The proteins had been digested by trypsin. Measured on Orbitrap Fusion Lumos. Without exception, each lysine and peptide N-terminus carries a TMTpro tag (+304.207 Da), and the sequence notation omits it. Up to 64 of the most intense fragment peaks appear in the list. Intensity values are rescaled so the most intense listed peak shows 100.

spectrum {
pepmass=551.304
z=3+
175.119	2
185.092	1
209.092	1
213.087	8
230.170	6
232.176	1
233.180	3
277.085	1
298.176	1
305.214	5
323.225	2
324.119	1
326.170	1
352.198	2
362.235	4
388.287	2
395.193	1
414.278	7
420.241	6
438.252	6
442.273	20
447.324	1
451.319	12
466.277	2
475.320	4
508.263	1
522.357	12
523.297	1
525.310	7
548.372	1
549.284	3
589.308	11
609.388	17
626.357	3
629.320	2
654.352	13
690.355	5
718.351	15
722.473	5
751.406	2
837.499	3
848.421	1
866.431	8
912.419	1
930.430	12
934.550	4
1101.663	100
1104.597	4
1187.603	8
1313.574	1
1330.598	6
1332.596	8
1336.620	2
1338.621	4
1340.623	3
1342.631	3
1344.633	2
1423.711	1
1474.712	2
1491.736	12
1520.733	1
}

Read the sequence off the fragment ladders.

Taking the precursor at m/z 551.304 with its charge of 3+, we get a neutral mass of 1650.890 Da.

Stepping through the y ions from the C-terminus, beginning from water plus a proton (19.018):
y1 451.319: +432.301 = K(+304.21)
y2 522.357: +71.038 = A
y3 609.388: +87.031 = S
y4 722.473: +113.085 = L/I
y5 837.499: +115.026 = D
y6 934.550: +97.051 = P
The whole peptide (MH+) lies 717.35 above the last y ion, matching a gap that this step does not resolve

b ions read from the N-terminal end; the starting point is a proton (1.007):
b1 442.273: +441.266 = H with the terminal +304.21
b2 589.308: +147.035 = M(+15.99)
b3 718.351: +129.043 = E
b5 930.430: +212.079 = a gap, perhaps D + P

The assignment is HM[Oxidation]EPDLSAK, and calculation gives its mass as 1650.890 Da. Note that the steps do not separate L from I.

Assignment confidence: 0.99
Fragment assignments:
451.319 y1
522.357 y2
609.388 y3
722.473 y4
837.499 y5
934.550 y6
442.273 b1
589.308 b2
718.351 b3
930.430 b5
523.297 y7-H2O++
525.310 b2-CH4SO
654.352 b3-CH4SO
751.406 b4-CH4SO
866.431 b5-CH4SO
912.419 b5-H2O
414.278 a1
690.355 a3
326.170 PDL internal
305.214 whole tag